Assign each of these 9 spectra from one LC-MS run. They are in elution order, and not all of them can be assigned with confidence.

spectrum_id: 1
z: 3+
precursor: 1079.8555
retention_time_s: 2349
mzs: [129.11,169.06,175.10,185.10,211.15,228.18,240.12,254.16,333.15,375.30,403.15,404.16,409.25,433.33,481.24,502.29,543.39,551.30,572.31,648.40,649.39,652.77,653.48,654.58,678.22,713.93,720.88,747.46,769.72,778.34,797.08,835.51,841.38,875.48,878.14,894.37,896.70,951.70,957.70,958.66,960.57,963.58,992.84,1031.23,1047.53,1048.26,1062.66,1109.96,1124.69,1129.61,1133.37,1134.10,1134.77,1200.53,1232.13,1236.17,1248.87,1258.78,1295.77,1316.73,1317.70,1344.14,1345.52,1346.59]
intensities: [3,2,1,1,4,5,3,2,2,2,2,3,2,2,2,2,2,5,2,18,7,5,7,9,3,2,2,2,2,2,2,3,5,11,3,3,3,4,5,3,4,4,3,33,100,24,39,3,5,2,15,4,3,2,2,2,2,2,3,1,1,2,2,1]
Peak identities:
129.11: y1-H2O
211.15: b2-NH3
228.18: b2
551.30: b5
648.40: b6
649.39: b6 isotope
778.34: y7
875.48: y8
1031.23: b29^3+
1047.53: p-H3PO4^3+
1129.61: y10
1133.37: b22-H3PO4^2+
1344.14: y25^2+
Interpretation: ARPPEPRPPSTPAPPVRDSCSS(+79.97)PPSLNYGK
Estimated confidence: likely, 70%
Alternatives: ARPPEPRPPSTPAPPVRDSCS(+79.97)SPPSLNYGK, long shot, 15%
Positional isomers that this scan does not fully resolve.

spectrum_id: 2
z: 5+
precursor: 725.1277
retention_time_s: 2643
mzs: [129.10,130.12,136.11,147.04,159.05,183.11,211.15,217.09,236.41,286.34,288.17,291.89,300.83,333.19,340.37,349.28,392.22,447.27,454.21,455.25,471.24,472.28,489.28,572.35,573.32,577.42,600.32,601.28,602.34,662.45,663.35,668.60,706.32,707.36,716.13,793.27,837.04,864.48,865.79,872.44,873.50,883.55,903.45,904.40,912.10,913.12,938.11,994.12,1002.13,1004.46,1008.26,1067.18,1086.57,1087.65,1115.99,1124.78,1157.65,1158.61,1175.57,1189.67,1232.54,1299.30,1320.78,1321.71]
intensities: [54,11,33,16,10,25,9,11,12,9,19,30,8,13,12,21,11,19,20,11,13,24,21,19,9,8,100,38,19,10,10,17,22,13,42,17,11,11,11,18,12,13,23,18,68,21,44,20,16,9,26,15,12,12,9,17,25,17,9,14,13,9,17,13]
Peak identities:
129.10: a1 or y1-H2O
136.11: imm. Y
147.04: y1
288.17: b2
300.83: b5^2+
333.19: y3
349.28: b6^2+
447.27: y4
454.21: b4-H2O
472.28: b4
572.35: a5
600.32: b5
601.28: b5 isotope
706.32: y7
707.36: y7 isotope
837.04: y23^3+
883.55: a8
912.10: y18^2+
938.11: y26^3+
1067.18: y20^2+
1124.78: y21^2+
1175.57: y12
1232.54: y13
1320.78: b23-H2O^2+
Interpretation: RMPSQPLTDSMEDFYPNKNHGPDSGIGSDNGEK with an M+1 precursor
Estimated confidence: very likely, 95%
Modified residues: none
Formula: C151H230N44O56S2
Calculated mass: 3619.5944 Da

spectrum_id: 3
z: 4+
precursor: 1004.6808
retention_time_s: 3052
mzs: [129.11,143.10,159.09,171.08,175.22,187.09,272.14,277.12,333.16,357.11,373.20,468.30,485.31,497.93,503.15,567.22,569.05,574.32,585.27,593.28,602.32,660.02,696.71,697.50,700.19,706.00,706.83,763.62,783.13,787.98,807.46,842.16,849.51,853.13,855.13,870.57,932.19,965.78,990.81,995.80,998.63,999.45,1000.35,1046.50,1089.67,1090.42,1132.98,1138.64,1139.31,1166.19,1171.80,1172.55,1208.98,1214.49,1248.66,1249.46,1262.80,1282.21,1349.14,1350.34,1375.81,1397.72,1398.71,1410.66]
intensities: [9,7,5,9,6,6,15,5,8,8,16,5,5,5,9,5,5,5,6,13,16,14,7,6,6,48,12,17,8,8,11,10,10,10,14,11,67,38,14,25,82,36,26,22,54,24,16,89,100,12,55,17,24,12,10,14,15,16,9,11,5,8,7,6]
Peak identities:
143.10: a2
171.08: b2
175.22: y1
187.09: y3^2+
272.14: y2 or b3
357.11: b4-H2O
373.20: y3
485.31: b5-H2O
503.15: b5
574.32: a6
585.27: b6-NH3
593.28: y11^2+
602.32: b6
706.00: y13^2+
763.62: y14^2+
842.16: y23^3+
870.57: y16^2+
932.19: y26^3+
965.78: y27^3+
1046.50: y29^3+
1089.67: y30^3+
1138.64: b21^2+ or y31^3+
1171.80: y32^3+
1214.49: y33^3+
1248.66: y34^3+ or b35^3+
1262.80: y23^2+
1282.21: y35^3+
1410.66: y13
Interpretation: GLTCQVFEQDTPGDERTGPEDVDDPQHCSGSPEDTPR with an M+1 precursor
Estimated confidence: very likely, 85%
Modified residues: none
Formula: C163H248N48O67S2
Calculated mass: 4013.6916 Da

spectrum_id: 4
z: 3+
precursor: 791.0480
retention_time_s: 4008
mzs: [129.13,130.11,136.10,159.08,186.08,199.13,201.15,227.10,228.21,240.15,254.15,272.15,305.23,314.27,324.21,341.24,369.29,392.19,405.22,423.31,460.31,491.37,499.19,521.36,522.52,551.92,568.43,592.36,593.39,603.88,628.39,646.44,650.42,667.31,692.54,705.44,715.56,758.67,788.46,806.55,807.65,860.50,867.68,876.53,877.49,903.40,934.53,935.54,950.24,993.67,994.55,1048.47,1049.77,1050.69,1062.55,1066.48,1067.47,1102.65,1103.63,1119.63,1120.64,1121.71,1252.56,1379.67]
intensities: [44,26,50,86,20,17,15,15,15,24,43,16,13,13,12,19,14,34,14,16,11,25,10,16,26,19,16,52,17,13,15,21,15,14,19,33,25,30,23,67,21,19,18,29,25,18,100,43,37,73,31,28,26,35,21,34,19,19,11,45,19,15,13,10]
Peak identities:
129.13: y1-H2O
159.08: b2
254.15: b3-H2O
272.15: b3
521.36: y4
551.92: b10-H2O^2+
860.50: y7-H2O
876.53: y14^2+
950.24: y15^2+
993.67: y16^2+
1379.67: y11
Interpretation: ASLLSFQDEEEENEEVFKVK with an M+1 precursor
Estimated confidence: very likely, 85%
Alternatives: ASLLSFQ(+0.98)DEEEENEEVFKVK, long shot, 5%
Either deamidation, or the instrument picked a heavier isotope.
Modified residues: none
Formula: C104H160N24O39
Calculated mass: 2369.1275 Da

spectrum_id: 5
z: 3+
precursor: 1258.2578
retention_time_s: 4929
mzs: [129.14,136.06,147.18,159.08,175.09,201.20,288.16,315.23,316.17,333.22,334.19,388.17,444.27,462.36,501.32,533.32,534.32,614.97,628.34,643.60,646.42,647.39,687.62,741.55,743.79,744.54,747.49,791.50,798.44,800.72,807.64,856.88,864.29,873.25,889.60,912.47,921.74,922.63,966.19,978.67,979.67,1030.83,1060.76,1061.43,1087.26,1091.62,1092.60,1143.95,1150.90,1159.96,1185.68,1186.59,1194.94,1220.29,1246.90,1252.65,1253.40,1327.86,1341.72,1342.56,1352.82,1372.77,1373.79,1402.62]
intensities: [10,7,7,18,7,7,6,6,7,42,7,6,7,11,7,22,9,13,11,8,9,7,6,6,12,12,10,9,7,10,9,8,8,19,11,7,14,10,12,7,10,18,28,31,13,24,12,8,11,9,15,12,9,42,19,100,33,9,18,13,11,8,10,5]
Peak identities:
129.14: y1-H2O
147.18: y1
159.08: imm. W
315.23: y2-H2O
316.17: y2-NH3
333.22: y2
388.17: b4
444.27: y3-H2O
462.36: y3
501.32: b5
533.32: y4
534.32: y4 isotope
614.97: y11^2+ or y17^3+
628.34: y5-H2O
646.42: y5
747.49: y6
807.64: b15^2+
873.25: b16^2+
889.60: y8
912.47: y17-H2O^2+
921.74: y17^2+
966.19: b18^2+
1030.83: b19^2+
1087.26: b20^2+
1091.62: y10
1092.60: y10 isotope
1143.95: b21^2+
1185.68: b11
1186.59: b11 isotope
1372.77: y13
Interpretation: DTGNIGQERVDTVNNMADELINSGHSDAATIAEWK with an M+1 precursor
Estimated confidence: toss-up, 55%
Alternatives: DTGNIGQ(+0.98)ERVDTVNNMADELINSGHSDAATIAEWK, long shot, 15%; DTGNIGQERVDTVNN(+0.98)MADELINSGHSDAATIAEWK, long shot, 10%; DTGNIGQERVDTVN(+0.98)NMADELINSGHSDAATIAEWK, long shot, 10%

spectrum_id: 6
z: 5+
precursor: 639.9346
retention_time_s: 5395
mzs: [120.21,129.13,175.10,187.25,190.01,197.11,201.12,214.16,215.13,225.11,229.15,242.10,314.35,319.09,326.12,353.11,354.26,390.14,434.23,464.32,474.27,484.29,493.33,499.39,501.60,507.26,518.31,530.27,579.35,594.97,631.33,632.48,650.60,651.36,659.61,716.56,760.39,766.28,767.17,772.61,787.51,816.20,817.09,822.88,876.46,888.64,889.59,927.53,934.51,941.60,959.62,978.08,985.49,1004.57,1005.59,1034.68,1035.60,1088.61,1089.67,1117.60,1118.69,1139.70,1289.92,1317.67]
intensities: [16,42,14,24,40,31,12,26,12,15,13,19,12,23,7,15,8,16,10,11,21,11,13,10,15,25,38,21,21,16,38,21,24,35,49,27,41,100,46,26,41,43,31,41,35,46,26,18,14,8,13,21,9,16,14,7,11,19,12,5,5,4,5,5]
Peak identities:
175.10: y1
214.16: a2
225.11: b2-NH3
242.10: b2
353.11: b3-H2O
434.23: y3
594.97: y10^2+
659.61: y11^2+
766.28: y13^2+
816.20: y14^2+
822.88: y21^3+
876.46: y7
985.49: y25^3+
1004.57: y8
1034.68: y18-H2O^2+
1117.60: y9
1317.67: y11
Interpretation: QLEETQHDKDQLVVTIEALKAELEQMR with an M+1 precursor
Estimated confidence: very likely, 90%
Modified residues: none
Formula: C136H228N38O48S
Calculated mass: 3193.6289 Da

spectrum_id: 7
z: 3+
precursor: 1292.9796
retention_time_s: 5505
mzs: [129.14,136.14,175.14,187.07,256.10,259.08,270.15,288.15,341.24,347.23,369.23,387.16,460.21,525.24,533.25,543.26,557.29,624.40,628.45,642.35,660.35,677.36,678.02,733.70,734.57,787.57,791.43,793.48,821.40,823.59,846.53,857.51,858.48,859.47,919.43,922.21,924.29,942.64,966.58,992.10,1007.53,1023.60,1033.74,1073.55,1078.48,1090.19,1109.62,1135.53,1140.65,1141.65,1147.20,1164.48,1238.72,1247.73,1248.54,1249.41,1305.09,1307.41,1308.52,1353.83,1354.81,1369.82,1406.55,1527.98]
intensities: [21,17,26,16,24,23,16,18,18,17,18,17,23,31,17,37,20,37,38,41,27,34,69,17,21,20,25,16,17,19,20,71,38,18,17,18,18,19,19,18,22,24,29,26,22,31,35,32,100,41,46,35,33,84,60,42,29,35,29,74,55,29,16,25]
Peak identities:
129.14: y1-H2O
136.14: imm. Y
175.14: b2
256.10: b3-H2O
347.23: y3
460.21: b5
533.25: y4
543.26: b6-H2O
642.35: b7-H2O
660.35: b7
678.02: y12^2+
734.57: y13^2+
823.59: b8
919.43: b10-H2O or y16^2+
1033.74: y18^2+
1073.55: y29^3+
1090.19: y19^2+
1305.09: y23^2+
1369.82: y24^2+
1527.98: y28^2+
Interpretation: SSVGETVYGGSDELSDDITQQQLLPGVKDPN(+0.98)LWTVK
Estimated confidence: long shot, 25%
Alternatives: SSVGETVYGGSDELSDDITQQQLLPGVKDPNLWTVK with an M+1 precursor, long shot, 20%; SSVGETVYGGSDELSDDITQ(+0.98)QQLLPGVKDPNLWTVK, long shot, 15%; SSVGETVYGGSDELSDDITQQQ(+0.98)LLPGVKDPNLWTVK, long shot, 15%

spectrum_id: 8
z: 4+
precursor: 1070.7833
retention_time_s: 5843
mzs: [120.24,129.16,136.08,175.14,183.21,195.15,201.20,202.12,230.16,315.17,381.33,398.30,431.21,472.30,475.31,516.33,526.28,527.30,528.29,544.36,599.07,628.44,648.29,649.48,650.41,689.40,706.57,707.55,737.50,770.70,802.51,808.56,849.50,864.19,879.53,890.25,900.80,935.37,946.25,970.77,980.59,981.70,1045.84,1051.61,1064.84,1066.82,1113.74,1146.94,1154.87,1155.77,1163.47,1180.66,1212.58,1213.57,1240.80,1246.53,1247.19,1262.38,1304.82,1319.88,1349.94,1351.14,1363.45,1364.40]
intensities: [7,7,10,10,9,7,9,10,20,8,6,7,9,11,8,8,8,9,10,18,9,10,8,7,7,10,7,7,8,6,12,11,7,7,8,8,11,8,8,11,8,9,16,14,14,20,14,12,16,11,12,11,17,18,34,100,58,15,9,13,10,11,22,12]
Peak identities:
136.08: imm. Y
175.14: y1
202.12: a2
230.16: b2
431.21: b4
472.30: y4
516.33: a5
526.28: b5-H2O
527.30: b5-NH3
544.36: b5
770.70: y20^3+
849.50: y7
1051.61: y28^3+
1113.74: y30^3+
1180.66: y32^3+
1212.58: y21^2+
1246.53: y34^3+
1262.38: y22^2+
1319.88: y23^2+
1363.45: y24^2+
Interpretation: TQSNLPTSLEGLSNLSDVDLSCNDLTRVP(+15.99)ECLYTLPSLR
Estimated confidence: long shot, 30%

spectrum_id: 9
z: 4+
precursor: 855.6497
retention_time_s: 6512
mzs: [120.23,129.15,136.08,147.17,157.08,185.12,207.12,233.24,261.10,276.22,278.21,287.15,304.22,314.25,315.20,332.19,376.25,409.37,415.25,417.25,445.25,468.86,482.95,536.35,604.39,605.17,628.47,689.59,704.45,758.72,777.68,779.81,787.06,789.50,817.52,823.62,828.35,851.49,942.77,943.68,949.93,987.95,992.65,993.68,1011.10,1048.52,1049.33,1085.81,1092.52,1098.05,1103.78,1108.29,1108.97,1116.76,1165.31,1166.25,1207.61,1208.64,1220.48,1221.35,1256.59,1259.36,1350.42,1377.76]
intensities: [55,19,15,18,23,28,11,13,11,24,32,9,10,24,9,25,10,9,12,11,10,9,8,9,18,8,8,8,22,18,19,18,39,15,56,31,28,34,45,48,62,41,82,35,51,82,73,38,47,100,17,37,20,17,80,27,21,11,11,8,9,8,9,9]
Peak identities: no assignments
Interpretation: unidentified

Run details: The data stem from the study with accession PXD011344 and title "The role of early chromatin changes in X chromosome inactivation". Sample from Mus musculus. Nuclear extracts, anti-FLAG M2 magnetic bead IP, on-bead trypsin/LysC digestion, C18 StageTip desalting; nano-LC on 50 cm C18 column, 100 min gradient, Orbitrap Fusion with HCD fragmentation and ion trap MS2; label-free quantification. Conditions of this sample: strain: TX1072 female embryonic stem cell line or derived clone; material: embryonic stem cell nuclear extract; extract: anti-FLAG immunoprecipitation, on-bead digest. Proteins were subjected to digestion with trypsin. The spectra come from Orbitrap Fusion, and fragmentation was by HCD. Fragment m/z values are accurate only to about 0.5.